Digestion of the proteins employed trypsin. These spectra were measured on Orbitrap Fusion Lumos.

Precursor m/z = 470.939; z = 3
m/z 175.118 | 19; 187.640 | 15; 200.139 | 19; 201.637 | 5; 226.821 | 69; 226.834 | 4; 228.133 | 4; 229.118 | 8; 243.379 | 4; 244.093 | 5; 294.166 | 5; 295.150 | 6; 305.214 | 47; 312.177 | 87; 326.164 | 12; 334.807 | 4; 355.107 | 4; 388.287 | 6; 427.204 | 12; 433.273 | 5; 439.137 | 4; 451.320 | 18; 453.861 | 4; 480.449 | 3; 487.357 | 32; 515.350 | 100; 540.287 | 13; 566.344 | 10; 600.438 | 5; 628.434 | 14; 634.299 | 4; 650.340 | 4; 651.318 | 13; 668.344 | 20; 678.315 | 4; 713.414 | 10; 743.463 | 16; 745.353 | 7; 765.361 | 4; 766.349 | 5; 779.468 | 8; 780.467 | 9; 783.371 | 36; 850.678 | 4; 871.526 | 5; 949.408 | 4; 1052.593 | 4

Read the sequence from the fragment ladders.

The precursor has m/z 470.939 and charge 3+, which gives a neutral mass of 1409.795 Da.

y ions, from the C-terminus, starting at water plus a proton (19.018):
y1 175.118: +156.100 = R
y2 312.177: +137.059 = H
y3 427.204: +115.027 = D
y4 540.287: +113.083 = L/I
y5 668.344: +128.057 = Q
y6 783.371: +115.027 = D
Whole peptide (MH+) minus the last y ion: 627.43 = an unread stretch

In the b series, reading runs from the N-terminus and begins at a proton (1.007):
b2 515.350: +514.343 = a gap consistent with L/I + P, after taking off the terminal +304.21
b3 628.434: +113.084 = L/I
b4 743.463: +115.029 = D
b5 871.526: +128.063 = Q

Together the steps give <514.343>LDQLDHR, with each open stretch written as its mass. Read L as L or I.

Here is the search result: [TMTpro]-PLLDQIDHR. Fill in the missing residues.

514.343 = [TMTpro]-PL (calculated 514.344)
The peptide's calculated mass is 1409.795 Da.

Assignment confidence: 99%
Marked peaks:
515.350 b2
312.177 y2
305.214 intact tag
783.371 y6
487.357 a2
668.344 y5
175.118 y1
743.463 b4
628.434 b3
540.287 y4
651.318 y5-NH3
427.204 y3
326.164 y5-NH3++
229.118 internal LD
295.150 y2-NH3
600.438 a3
766.349 y6-NH3
294.166 y2-H2O
244.093 internal DQ
871.526 b5
765.361 y6-H2O
650.340 y5-H2O